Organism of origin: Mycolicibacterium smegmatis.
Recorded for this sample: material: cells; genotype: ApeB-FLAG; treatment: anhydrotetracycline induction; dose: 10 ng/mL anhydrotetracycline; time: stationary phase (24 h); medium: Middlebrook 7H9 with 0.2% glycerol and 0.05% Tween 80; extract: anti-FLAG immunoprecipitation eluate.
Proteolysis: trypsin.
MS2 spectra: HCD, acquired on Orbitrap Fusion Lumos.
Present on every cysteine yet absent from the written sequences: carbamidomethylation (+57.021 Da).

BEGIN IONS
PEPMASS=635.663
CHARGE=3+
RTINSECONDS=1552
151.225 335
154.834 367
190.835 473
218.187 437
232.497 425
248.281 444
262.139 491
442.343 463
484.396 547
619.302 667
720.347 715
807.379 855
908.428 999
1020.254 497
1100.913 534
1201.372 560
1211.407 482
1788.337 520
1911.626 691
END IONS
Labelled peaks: [(619.302, "y5"), (720.347, "y6"), (807.379, "y7"), (908.428, "y8")]
Peptide call: GKIVCTLGPATSTDETVR
ID confidence: 60%
Other possibilities: anything else (40%)